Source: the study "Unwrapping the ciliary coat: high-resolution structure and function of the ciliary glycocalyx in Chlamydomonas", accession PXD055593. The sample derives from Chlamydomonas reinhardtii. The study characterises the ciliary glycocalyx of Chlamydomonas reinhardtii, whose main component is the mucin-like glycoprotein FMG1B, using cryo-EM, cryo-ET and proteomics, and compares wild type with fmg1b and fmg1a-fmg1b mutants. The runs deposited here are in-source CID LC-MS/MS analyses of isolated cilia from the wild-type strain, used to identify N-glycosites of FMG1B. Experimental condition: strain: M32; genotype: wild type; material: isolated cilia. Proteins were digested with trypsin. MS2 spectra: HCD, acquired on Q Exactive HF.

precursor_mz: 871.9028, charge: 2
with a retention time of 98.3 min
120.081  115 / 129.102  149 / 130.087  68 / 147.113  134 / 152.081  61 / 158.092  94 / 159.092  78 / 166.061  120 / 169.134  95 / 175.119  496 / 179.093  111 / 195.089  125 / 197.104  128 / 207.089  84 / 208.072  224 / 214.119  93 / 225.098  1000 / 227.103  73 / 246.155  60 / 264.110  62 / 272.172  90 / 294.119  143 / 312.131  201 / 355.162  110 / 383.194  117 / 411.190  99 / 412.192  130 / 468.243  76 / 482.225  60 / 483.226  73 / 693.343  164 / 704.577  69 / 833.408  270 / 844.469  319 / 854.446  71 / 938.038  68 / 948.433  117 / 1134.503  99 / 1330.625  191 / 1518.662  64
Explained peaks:
ion	m/z
y1	175.119
y2	246.155
y6	833.408
y7	948.433
y9	1134.503
y11	1330.625
b2	225.098
b3	312.131
y1-NH3	158.092
b2-H2O	207.089
b3-H2O	294.119
a2	197.104
internal PVAD	383.194
Imm-W	159.092
Best match: SHSTPVADDWNWTAR
Reliability: very strong
Modified residues: none; Formula: C76H107N23O25; Matched intensity: 52%; Bond coverage: 8 of 14; Species: Chlamydomonas reinhardtii; Precursor neutral mass: 1741.791 Da; Stretches of unproven order: S1-H2, P5-V6, A7-D8, W10-T13